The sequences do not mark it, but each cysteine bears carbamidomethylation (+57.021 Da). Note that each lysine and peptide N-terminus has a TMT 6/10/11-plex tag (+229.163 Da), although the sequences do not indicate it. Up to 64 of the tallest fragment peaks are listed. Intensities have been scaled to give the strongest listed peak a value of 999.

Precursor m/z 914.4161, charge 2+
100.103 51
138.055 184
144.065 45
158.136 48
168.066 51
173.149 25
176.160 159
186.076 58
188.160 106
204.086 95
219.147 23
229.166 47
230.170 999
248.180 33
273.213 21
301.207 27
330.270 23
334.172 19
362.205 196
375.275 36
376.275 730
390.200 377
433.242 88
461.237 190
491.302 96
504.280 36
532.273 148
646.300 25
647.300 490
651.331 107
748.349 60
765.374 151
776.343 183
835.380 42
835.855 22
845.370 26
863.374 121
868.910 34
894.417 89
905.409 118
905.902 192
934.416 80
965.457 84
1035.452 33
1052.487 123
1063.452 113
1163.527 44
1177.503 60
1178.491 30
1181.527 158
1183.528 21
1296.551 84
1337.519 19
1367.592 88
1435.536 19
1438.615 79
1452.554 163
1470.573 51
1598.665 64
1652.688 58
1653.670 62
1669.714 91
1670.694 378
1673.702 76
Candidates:
1. CAADESAENCDK (prob. 99%)
Chemical formula: C66[13C]8H120N18[15N]2O29S2; Theoretical neutral mass: 1826.8181 Da; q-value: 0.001; Protein: Albumin (ALB, P35747); Position in protein: 77-88; Precursor neutral mass: 1826.818 Da
Marked peaks:
100.103 51 n/a
138.055 184 n/a
144.065 45 n/a
158.136 48 n/a
168.066 51 n/a
173.149 25 n/a
176.160 159 n/a
186.076 58 n/a
188.160 106 n/a
204.086 95 n/a
219.147 23 n/a
229.166 47 n/a
230.170 999 whole tag
248.180 33 n/a
273.213 21 n/a
301.207 27 n/a
330.270 23 n/a
334.172 19 n/a
362.205 196 a1
375.275 36 n/a
376.275 730 y1
390.200 377 b1
433.242 88 a2
461.237 190 b2
491.302 96 y2
504.280 36 a3
532.273 148 b3
646.300 25 n/a
647.300 490 b4
651.331 107 y3
748.349 60 y4-NH3
765.374 151 y4
776.343 183 b5
835.380 42 a6
835.855 22 n/a
845.370 26 b6-H2O
863.374 121 b6
868.910 34 n/a
894.417 89 y5
905.409 118 precursor-H2O 2+
905.902 192 precursor-NH3 2+
934.416 80 b7
965.457 84 y6
1035.452 33 y7-NH3
1052.487 123 y7
1063.452 113 b8
1163.527 44 y8-H2O
1177.503 60 b9
1178.491 30 n/a
1181.527 158 y8
1183.528 21 n/a
1296.551 84 y9
1337.519 19 b10
1367.592 88 y10
1435.536 19 b11-NH3
1438.615 79 n/a
1452.554 163 b11
1470.573 51 n/a
1598.665 64 n/a
1652.688 58 n/a
1653.670 62 n/a
1669.714 91 n/a
1670.694 378 n/a
1673.702 76 n/a

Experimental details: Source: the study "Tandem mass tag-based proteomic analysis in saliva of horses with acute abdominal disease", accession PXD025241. In terms of species, the sample is from Equus caballus. Protease: trypsin. MS/MS acquired on Q Exactive Plus.